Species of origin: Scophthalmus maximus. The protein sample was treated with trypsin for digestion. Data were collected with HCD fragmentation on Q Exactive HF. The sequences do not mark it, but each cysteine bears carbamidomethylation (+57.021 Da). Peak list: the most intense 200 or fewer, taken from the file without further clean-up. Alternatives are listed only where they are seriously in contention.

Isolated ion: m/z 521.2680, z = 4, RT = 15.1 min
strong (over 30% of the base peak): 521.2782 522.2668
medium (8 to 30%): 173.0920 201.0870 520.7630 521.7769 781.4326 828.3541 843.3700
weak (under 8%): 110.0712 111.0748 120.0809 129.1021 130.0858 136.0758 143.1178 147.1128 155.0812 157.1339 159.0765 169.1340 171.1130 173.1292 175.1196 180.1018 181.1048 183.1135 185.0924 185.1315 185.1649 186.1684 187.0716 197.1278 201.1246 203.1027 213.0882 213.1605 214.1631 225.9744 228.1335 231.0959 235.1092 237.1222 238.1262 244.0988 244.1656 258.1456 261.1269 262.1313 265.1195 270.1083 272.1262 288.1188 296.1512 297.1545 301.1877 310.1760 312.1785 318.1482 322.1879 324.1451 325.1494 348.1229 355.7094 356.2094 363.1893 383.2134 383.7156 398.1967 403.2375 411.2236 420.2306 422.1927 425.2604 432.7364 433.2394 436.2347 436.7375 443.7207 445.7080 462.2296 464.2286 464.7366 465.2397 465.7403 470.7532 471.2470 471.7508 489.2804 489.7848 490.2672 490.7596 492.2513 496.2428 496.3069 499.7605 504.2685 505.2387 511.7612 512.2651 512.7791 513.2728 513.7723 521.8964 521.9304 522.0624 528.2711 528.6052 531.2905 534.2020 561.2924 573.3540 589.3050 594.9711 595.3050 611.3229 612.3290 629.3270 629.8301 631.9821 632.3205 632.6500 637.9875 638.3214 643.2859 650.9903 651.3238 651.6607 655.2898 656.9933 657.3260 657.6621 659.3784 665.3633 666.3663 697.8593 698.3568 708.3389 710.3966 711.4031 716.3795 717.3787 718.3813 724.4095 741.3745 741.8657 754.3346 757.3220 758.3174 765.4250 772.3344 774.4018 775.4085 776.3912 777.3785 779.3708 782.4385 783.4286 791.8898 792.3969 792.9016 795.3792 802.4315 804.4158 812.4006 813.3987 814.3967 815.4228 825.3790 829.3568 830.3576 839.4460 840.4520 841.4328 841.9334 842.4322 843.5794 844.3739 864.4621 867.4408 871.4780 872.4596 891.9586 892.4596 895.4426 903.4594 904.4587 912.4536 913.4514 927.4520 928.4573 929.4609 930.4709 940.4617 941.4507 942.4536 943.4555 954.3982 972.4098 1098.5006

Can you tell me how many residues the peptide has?
Number of residues: 19.

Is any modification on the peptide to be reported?
No, none.

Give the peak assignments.
175.12 y1 +R | 531.29 y4 +DQI | 659.38 y5 +K | 774.40 y6 +D | 871.48 y7 +P | 436.23 y7²⁺ | 629.33 y11²⁺ | 697.86 y12²⁺ +H | 741.37 y13²⁺ +S | 791.89 y14²⁺ +T | 528.27 y14³⁺ | 841.43 y15²⁺ +V | 561.29 y15³⁺ | 891.96 y16²⁺ +T | 594.97 y16³⁺ | 637.99 y17³⁺ +E | 656.99 y18³⁺ +G | 171.11 b2 +LG | 776.39 b15²⁺ | 492.25 y8-NH3²⁺ | 825.38 b16-NH3²⁺ | 143.12 a2 | 110.07 imm H | 111.07 imm H iso1 | 436.74 y7²⁺ iso1 | 528.61 y14³⁺ iso1 | 595.31 y16³⁺ iso1 | 629.83 y11²⁺ iso1 | 638.32 y17³⁺ iso1 | 657.33 y18³⁺ iso1 | 657.66 y18³⁺ iso2 | 698.36 y12²⁺ iso1 | 775.41 y6 iso1 | 792.40 y14²⁺ iso1 | 792.90 y14²⁺ iso2 | 841.93 y15²⁺ iso1 | 842.43 y15²⁺ iso2 | 892.46 y16²⁺ iso1

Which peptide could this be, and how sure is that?
#1 LGETVTSHGSIEPDKDQIR (0.99)

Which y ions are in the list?
y1, y4, y5, y6, y7, y11, y12, y13, y14, y15, y16, y17 and y18.

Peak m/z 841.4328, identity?
What appears at m/z 841.4328 is y15²⁺, namely the last 15 residues (VTSHGSIEPDKDQIR), charge 2+.

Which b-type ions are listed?
b2 and b15.

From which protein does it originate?
All-trans-retinol 13,14-reductase (SMAX5B_011134, A0A2U9CRQ5), residues 120 to 138 (other genes whose proteins hold it: 1).